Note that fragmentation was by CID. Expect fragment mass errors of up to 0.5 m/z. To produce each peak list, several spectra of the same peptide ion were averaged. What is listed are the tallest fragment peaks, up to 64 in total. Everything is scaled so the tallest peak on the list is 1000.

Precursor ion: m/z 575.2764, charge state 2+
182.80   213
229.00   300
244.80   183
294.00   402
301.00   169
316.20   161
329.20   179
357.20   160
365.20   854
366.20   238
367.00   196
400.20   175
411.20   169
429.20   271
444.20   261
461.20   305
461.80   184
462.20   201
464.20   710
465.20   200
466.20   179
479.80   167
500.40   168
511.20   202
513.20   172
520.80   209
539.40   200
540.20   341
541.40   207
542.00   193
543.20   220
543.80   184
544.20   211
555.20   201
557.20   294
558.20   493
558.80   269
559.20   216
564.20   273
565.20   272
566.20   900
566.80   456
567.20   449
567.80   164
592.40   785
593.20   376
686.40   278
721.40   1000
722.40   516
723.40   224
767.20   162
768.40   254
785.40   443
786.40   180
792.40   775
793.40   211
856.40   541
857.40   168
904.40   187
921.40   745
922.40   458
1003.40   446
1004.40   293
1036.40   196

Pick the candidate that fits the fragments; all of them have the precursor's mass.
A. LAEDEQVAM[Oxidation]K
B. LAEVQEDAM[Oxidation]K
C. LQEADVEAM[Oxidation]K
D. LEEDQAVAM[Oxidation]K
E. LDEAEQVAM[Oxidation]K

Select E (LDEAEQVAM[Oxidation]K). A count of matched b and y ions gives 12 for A, 8 for B, 8 for C, 8 for D and 16 for E.

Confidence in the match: 99%
Fragment ions: y6 = 721.40; precursor-H2O²⁺ = 566.20; y3 = 365.20; y5 = 592.40; y7 = 792.40; y8 = 921.40; y4 = 464.20; b8 = 856.40; y6+i = 722.40; b5 = 558.20; y8+i = 922.40; b9 = 1003.40; b7 = 785.40; y2 = 294.00; b5-H2O = 540.20; y8²⁺ = 461.20; b2 = 229.00; b9+i = 1004.40; b6 = 686.40; b4 = 429.20; b7-NH3 = 768.40; y3+i = 366.20; y7+i = 793.40; y4+i = 465.20; y9 = 1036.40; y8-NH3 = 904.40; b7+i = 786.40; b4-H2O = 411.20; b8+i = 857.40